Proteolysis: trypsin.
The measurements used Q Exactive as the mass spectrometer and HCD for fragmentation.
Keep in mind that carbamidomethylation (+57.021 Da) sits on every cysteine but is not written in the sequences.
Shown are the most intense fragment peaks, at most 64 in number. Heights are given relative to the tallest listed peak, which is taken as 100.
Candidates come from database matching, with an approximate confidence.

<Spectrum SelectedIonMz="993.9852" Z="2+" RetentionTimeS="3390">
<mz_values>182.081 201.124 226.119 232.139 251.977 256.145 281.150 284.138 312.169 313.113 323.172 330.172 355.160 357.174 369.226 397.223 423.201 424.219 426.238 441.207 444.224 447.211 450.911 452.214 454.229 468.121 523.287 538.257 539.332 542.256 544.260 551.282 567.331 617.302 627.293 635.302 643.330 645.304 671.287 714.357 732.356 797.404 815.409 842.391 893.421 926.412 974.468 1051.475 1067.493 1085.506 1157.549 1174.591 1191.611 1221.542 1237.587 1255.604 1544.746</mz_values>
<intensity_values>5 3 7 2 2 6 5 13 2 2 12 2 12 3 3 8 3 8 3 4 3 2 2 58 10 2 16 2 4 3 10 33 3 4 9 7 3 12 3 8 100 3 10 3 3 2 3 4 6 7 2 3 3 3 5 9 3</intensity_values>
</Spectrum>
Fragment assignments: 182.081 (y1 +Y), 281.150 (y2 +V), 538.257 (y4 +QE), 635.302 (y5 +P), 732.356 (y6 +P), 567.331 (b5), 714.357 (b6 +M(ox)), 815.409 (b7 +T), 1255.604 (b11), 617.302 (y5-H2O), 842.391 (y7-H2O), 797.404 (b7-H2O), 1191.611 (b11-CH4SO), 1237.587 (b11-H2O), 539.332 (a5), 323.172 (internal-QPP), 355.160 (internal-PQE), 357.174 (internal-QEV), 397.223 (internal-PWI), 424.219 (internal-TQPP), 441.207 (internal-PNTQ), 452.214 (internal-PPQE), 454.229 (internal-PQEV), 544.260 (internal-PWIM(ox)), 551.282 (internal-PPQEV), 645.304 (internal-PWIM(ox)T)
Best match: VAPWIM(ox)TPNTQPPQEVY (confidence 99%)
Theoretical neutral mass: 1985.9557 Da
Explained intensity: 73%
Bonds covered: 8 of 16
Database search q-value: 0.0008
Protein: Protein-arginine deiminase type-4 (PADI4, Q9UM07)
Location: 293-309
Organism: Homo sapiens
Specificity: one end was not made by the enzyme